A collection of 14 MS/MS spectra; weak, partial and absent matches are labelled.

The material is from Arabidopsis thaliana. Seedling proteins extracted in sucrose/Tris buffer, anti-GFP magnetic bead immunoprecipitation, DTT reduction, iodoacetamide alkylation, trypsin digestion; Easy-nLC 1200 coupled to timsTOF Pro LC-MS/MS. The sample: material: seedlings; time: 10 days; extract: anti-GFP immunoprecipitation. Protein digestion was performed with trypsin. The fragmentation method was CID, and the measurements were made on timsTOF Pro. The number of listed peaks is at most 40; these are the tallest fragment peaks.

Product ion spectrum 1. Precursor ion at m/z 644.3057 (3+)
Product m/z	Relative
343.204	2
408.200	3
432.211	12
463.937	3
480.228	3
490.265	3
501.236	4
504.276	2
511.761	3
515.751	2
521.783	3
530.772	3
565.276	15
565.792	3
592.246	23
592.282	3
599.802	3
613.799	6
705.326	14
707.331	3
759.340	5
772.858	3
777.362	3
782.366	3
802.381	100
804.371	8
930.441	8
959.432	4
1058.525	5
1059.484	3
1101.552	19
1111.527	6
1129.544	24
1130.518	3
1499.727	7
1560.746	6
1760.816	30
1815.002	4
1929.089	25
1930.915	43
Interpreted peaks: 802.381 -> y6, 1930.915 -> parent, 1760.816 -> y15, 1129.544 -> b11, 592.246 -> y4, 1101.552 -> a11, 565.276 -> b11(2+), 705.326 -> y5, 432.211 -> y3, 930.441 -> y8, 1499.727 -> b14, 613.799 -> b12(2+), 1111.527 -> b11-H2O
Peptide candidates:
1. GLAEHKDSYGAPLC(+57.02)PC(+57.02)R | 90%
Modifications: carbamidomethylation on C14 and carbamidomethylation on C16 | Formula: C81H127N25O26S2 | Share of listed intensity explained: 73% | Bond coverage: 6 of 16 | Neutral mass: 1929.895 Da

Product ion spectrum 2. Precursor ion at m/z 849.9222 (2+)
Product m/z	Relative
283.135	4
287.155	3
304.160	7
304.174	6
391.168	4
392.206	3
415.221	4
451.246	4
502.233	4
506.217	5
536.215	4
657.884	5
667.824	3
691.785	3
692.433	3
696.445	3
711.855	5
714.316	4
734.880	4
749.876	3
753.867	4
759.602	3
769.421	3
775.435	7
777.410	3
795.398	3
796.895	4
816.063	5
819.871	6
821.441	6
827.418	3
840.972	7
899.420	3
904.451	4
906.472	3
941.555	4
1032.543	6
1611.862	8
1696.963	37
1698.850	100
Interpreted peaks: 304.160 -> y2, 1032.543 -> y9, 506.217 -> y4, 711.855 -> y12(2+), 502.233 -> b4-H2O, 904.451 -> y8, 753.867 -> b13-H2O(2+), 795.398 -> b6
Peptide candidates:
1. YLNEFKGLLDSDER | 90%
Modifications: none | Formula: C75H115N19O26 | Share of listed intensity explained: 13% | Bond coverage: 5 of 13 | Neutral mass: 1697.830 Da

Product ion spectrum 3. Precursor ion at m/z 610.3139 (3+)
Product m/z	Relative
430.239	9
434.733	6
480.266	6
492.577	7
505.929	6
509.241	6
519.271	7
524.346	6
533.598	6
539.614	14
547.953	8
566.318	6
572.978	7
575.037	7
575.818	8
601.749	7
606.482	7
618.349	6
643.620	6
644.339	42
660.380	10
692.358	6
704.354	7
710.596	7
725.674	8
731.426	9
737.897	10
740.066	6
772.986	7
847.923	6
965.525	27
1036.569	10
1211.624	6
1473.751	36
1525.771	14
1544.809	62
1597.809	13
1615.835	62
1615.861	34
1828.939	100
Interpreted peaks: 1828.939 -> parent, 1615.835 -> y14, 1544.809 -> y13, 644.339 -> y11(2+), 1473.751 -> y12, 965.525 -> y8, 1597.809 -> y14-H2O, 1036.569 -> y9, 660.380 -> y5, 731.426 -> y6, 575.818 -> y10(2+), 434.733 -> y7(2+)
Peptide candidates:
1. NVAAWHNAPHAEDRLK | 90%
Modifications: none | Formula: C80H121N27O23 | Share of listed intensity explained: 62% | Bond coverage: 10 of 15 | Neutral mass: 1827.920 Da

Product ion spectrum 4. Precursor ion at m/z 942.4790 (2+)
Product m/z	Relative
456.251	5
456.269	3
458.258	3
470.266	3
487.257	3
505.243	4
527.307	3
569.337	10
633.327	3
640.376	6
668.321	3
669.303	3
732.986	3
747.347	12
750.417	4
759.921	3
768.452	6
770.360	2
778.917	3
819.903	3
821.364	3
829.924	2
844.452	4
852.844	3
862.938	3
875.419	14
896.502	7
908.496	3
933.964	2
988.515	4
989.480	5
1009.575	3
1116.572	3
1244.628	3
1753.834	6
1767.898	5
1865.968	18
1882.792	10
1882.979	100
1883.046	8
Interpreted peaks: 747.347 -> y6, 569.337 -> b5, 896.502 -> b8, 640.376 -> b6, 456.251 -> b4, 505.243 -> y4, 750.417 -> b7-H2O, 1009.575 -> b9
Peptide candidates:
1. IDVQLAQQLQNQQDSR | 90%
Modifications: none | Formula: C77H130N26O29 | Share of listed intensity explained: 17% | Bond coverage: 7 of 15 | Neutral mass: 1882.943 Da

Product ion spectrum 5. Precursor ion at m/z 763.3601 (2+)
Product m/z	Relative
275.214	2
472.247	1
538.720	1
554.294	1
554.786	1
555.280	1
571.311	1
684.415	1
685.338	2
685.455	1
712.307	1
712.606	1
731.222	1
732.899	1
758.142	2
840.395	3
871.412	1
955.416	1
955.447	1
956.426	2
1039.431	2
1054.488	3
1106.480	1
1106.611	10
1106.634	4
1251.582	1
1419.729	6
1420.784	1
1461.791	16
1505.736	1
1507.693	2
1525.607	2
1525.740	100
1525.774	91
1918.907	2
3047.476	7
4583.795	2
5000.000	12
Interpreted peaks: 840.395 -> y8, 1054.488 -> y10, 472.247 -> b4, 955.416 -> y9, 554.294 -> b5-NH3, 571.311 -> b5
Peptide candidates:
1. KVEDVDSSEGSAFR | 60%
Neutral mass: 1524.706 Da

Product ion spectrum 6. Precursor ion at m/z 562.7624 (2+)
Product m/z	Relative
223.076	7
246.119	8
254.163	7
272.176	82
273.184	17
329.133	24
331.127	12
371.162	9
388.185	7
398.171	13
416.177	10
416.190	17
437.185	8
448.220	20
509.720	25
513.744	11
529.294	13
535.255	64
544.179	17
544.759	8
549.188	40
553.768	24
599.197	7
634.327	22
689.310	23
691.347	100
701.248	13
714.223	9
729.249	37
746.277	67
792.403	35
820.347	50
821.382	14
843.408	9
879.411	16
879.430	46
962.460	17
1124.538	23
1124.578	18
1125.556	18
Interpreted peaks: 691.347 -> y7, 535.255 -> y5, 792.403 -> y8, 553.768 -> parent-H2O(2+), 1124.538 -> parent, 634.327 -> y6, 448.220 -> y4, 962.460 -> y10-H2O, 879.411 -> y9, 416.177 -> b5-H2O, 388.185 -> y8-NH3(2+)
Peptide candidates:
1. SGTSTGVSASDR | 90%
Modifications: none | Formula: C42H73N15O21 | Share of listed intensity explained: 35% | Bond coverage: 6 of 11 | Neutral mass: 1123.510 Da

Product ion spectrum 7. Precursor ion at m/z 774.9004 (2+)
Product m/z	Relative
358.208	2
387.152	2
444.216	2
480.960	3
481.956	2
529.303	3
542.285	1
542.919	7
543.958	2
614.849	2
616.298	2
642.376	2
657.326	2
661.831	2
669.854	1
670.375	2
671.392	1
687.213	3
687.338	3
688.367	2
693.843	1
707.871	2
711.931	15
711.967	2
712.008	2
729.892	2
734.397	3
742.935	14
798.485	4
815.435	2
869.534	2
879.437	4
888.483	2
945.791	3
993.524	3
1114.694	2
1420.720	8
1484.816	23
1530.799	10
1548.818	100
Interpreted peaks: 1548.818 -> parent, 1420.720 -> y13, 879.437 -> y8, 798.485 -> b7, 687.338 -> y7-CH4SO, 815.435 -> y8-CH4SO, 444.216 -> b4, 616.298 -> y6-CH4SO
Peptide candidates:
1. KGEELLKAEEM(+15.99)GAK | 90%
Modifications: oxidation on M11 | Formula: C65H113N17O24S | Share of listed intensity explained: 51% | Bond coverage: 4 of 13 | Organism: Arabidopsis thaliana | Neutral mass: 1547.786 Da

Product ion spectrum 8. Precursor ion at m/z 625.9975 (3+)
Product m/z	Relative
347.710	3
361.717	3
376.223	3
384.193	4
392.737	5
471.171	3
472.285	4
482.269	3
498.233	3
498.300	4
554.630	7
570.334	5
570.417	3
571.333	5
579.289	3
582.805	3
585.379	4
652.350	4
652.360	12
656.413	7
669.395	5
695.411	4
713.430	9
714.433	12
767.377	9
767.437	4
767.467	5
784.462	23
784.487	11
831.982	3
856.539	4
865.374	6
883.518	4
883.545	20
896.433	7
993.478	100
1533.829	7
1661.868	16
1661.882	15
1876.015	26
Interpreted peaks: 993.478 -> y8, 1876.015 -> parent, 784.462 -> b7, 883.545 -> b8, 1661.868 -> y14, 767.377 -> y6, 713.430 -> b6, 554.630 -> y14(3+), 392.737 -> b7(2+), 652.350 -> y5, 472.285 -> b4, 695.411 -> b6-H2O, 767.437 -> b7-NH3, 384.193 -> y6(2+)
Peptide candidates:
1. TLKEIQAVPEDEGYRK | 90%
Modifications: none | Formula: C82H134N22O28 | Share of listed intensity explained: 62% | Bond coverage: 7 of 15 | Neutral mass: 1874.971 Da

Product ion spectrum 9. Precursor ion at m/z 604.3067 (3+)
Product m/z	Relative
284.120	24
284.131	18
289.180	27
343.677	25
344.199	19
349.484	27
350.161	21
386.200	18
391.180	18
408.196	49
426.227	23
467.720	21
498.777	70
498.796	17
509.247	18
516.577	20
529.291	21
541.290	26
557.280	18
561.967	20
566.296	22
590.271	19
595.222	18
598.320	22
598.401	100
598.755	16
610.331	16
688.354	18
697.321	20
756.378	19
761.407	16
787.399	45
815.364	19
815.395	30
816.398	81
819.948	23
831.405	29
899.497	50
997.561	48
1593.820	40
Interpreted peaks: 598.401 -> y6, 498.777 -> y10(2+), 899.497 -> y9, 408.196 -> b7(2+), 787.399 -> a7, 815.395 -> b7, 598.320 -> parent-H2O(3+), 697.321 -> b6-NH3, 284.131 -> int PGE, 598.755 -> b11-NH3(2+)
Peptide candidates:
1. WGRGQETPGEDPIVAAK | 60%
Neutral mass: 1809.898 Da

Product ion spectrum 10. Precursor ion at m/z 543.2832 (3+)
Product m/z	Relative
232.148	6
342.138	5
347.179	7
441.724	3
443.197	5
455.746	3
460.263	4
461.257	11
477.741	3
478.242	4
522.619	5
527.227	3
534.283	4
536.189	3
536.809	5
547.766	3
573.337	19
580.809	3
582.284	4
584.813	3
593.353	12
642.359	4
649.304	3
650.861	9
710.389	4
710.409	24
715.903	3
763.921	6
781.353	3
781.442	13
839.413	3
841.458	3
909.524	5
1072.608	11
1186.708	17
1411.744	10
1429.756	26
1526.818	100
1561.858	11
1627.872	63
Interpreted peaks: 1526.818 -> y13, 1627.872 -> parent, 1429.756 -> y12, 573.337 -> y5, 781.442 -> y7, 593.353 -> y10(2+), 1072.608 -> y9, 1411.744 -> y12-H2O, 650.861 -> y11(2+), 763.921 -> y13(2+), 536.809 -> y9(2+), 909.524 -> y8, 710.389 -> y6, 642.359 -> y11-NH3(2+), 460.263 -> y4, 584.813 -> b10(2+)
Peptide candidates:
1. TPEDIYKAHLLDGR | 99%
Modifications: none | Formula: C72H114N20O23 | Share of listed intensity explained: 68% | Bond coverage: 10 of 13 | Neutral mass: 1626.828 Da

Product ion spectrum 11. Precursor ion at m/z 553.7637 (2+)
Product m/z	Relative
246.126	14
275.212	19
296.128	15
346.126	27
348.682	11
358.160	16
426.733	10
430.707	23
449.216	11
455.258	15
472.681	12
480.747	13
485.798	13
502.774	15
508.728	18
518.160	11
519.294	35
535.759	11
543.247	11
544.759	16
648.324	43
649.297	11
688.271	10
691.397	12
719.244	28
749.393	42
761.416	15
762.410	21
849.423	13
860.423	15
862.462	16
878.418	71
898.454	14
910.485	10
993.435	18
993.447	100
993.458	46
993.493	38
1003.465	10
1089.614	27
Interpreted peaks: 878.418 -> y7, 648.324 -> y5, 346.126 -> int DET, 430.707 -> y7-H2O(2+), 275.212 -> y2, 993.435 -> y8, 358.160 -> b3, 544.759 -> parent-H2O(2+)
Peptide candidates:
1. LDETEDEKK | 99%
Modifications: none | Formula: C45H75N11O21 | Share of listed intensity explained: 27% | Bond coverage: 5 of 8 | Neutral mass: 1105.513 Da

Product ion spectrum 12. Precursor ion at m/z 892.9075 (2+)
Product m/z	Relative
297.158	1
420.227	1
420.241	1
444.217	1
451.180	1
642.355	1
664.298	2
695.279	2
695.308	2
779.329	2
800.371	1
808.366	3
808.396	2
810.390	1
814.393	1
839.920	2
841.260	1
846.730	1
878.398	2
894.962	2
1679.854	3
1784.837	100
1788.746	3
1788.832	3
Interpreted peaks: 1784.837 -> parent, 808.366 -> y7, 779.329 -> b7, 695.279 -> y6, 878.398 -> b8, 664.298 -> b6, 444.217 -> b4, 800.371 -> y14(2+), 420.227 -> y4, 297.158 -> b3-H2O
Peptide candidates:
1. GKEEGYDVVLC(+57.02)DTSGR | 90%
Modifications: carbamidomethylation on C11 | Formula: C73H117N21O29S | Share of listed intensity explained: 82% | Bond coverage: 8 of 15 | Neutral mass: 1783.800 Da

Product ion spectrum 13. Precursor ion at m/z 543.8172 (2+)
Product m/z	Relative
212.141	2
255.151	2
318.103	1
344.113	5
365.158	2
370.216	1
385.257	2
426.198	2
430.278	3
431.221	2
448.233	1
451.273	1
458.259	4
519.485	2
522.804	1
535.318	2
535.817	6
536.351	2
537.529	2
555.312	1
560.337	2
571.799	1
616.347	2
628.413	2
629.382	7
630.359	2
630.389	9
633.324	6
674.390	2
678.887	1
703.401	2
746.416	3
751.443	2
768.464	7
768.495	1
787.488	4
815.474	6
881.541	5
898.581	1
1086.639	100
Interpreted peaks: 1086.639 -> parent, 768.464 -> y6-NH3, 629.382 -> y5, 815.474 -> b7, 881.541 -> y7-NH3, 458.259 -> b4, 385.257 -> y3, 555.312 -> b5
Peptide candidates:
1. GMIRPFLPR | 98%
Modifications: none | Formula: C50H83N15O10S | Share of listed intensity explained: 63% | Bond coverage: 4 of 8 | Neutral mass: 1085.620 Da

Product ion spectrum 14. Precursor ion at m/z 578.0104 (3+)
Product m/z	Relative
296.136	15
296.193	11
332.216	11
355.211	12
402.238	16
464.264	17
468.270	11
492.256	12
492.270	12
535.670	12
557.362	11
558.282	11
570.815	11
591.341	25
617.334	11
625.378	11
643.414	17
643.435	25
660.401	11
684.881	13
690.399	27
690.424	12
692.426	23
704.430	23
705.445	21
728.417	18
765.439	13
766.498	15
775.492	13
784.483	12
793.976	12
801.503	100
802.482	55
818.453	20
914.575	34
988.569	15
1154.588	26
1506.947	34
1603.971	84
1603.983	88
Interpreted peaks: 801.503 -> y8, 1603.971 -> y16, 802.482 -> y16(2+), 914.575 -> y9, 704.430 -> y14(2+), 818.453 -> b9, 643.414 -> y6, 296.136 -> int SAH, 988.569 -> b11, 793.976 -> y16-NH3(2+), 492.256 -> int PVSAH, 625.378 -> y12(2+)
Peptide candidates:
1. GAPVSAHVVIGTPGTLKK | 90%
Modifications: none | Formula: C78H134N22O22 | Share of listed intensity explained: 43% | Bond coverage: 7 of 17 | Neutral mass: 1731.009 Da